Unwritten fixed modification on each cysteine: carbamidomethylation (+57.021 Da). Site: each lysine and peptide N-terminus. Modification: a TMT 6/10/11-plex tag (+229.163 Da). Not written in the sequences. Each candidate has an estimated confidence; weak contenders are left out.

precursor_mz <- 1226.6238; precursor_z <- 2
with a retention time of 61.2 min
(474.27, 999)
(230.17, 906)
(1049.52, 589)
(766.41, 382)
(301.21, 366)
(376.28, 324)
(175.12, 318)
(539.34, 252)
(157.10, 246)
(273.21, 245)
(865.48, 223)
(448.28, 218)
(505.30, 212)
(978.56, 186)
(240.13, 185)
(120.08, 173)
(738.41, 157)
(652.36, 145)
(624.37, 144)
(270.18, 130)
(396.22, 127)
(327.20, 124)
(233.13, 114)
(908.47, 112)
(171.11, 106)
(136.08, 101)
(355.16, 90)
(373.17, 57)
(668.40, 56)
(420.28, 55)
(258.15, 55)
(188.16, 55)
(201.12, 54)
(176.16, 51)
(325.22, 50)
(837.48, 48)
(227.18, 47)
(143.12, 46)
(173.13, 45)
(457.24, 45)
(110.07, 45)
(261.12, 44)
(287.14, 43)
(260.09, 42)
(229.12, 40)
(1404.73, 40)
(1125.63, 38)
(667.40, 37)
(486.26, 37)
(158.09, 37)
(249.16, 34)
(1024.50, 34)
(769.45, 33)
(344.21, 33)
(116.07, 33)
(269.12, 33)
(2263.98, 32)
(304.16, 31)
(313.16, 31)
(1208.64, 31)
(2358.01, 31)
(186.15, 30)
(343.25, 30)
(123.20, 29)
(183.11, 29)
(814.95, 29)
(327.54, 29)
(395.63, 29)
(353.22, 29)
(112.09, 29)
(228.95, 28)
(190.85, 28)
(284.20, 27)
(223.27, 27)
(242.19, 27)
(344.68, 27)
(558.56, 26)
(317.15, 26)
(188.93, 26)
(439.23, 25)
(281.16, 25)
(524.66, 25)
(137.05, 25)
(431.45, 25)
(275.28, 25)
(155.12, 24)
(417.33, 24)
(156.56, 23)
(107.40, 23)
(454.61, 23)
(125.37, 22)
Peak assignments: 175.12: y1 +R; 304.16: y2 +E; 474.27: y4 +GI; 1049.52: y9; 301.21: b1 +A; 448.28: b2 +F; 505.30: b3 +G; 652.36: b4 +F; 766.41: b5 +N; 865.48: b6 +V; 978.56: b7 +L; 1125.63: b8 +F; 158.09: y1-NH3; 287.14: y2-NH3; 457.24: y4-NH3; 273.21: a1; 420.28: a2; 624.37: a4; 738.41: a5; 837.48: a6; 143.12: internal GI-CO; 171.11: internal GI; 173.13: internal LS-CO; 183.11: internal LS-H2O; 201.12: internal LS; 233.13: internal PY-CO; 260.09: internal SDG; 261.12: internal PY; 327.20: internal NVL; 373.17: internal LSDG; 112.09: Imm-R-NH3; 120.08: Imm-F; 136.08: Imm-Y; 230.17: tag ion
Best hit: AFGFNVLFYDPYLSDGIER - very high
Mods: only the fixed ones
Molecular formula: C114[13C]4H167N24[15N]O32
Calculated mass: 2451.2314 Da
Mass error: +0.7 ppm
Matched intensity: 68%
Bonds covered: 12 of 18
Source protein: C-terminal-binding protein 1 (Ctbp1, O88712)
Species: Mus musculus
Observed mass: 2451.233 Da

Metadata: In terms of species, the sample is from Mus musculus. Recorded for this sample: strain: C57BL/6 background; material: tibialis anterior muscle; health: mixed: healthy and Duchenne muscular dystrophy models; time: 16 weeks of age; multiplexed genotypes: wild type, mdx, mdx52 (3 mice each); fraction: IEF fraction 19. Proteolysis was carried out with trypsin. How were the spectra acquired? On Q Exactive, using HCD.